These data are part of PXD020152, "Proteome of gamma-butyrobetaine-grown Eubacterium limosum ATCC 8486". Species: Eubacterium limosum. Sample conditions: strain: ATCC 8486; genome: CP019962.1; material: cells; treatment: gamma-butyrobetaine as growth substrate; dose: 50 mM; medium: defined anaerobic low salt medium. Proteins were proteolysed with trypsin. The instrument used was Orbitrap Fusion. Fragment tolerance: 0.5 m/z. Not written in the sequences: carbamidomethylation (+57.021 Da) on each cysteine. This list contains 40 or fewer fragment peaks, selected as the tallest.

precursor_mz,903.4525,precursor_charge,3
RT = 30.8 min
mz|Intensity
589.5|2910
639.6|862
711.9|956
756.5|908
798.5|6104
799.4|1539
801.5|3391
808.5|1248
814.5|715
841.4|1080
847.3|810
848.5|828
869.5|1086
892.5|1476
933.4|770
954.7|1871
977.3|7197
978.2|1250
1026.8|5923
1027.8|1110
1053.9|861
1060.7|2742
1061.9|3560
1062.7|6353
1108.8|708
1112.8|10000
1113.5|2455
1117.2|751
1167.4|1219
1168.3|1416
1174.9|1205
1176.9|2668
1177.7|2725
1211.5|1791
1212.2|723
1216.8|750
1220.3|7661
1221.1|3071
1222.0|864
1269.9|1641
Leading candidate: LGVSQTAVSQWETDKNYPDIN(deam)TIK
Est. probability: 90%
Formula: C119H186N30O42
Precursor error: +0.6 ppm
Taxon: Eubacterium limosum
Neutral mass: 2707.336 Da
Peak assignments:
y_19^2 1112.8
y_21^2 1220.3
y_16^2 977.3
y_17^2 1026.8
y_18^2 1061.9
y_7 801.5
y_5 589.5
b_19^2 1060.7
y_20^2 1176.9
b_17^2 954.7
y_22^2 1269.9
b_21^2 1174.9
y_14^2 869.5
y_12^2 711.9
b_8 756.5
y_15^2 933.4
b_20^2 1117.2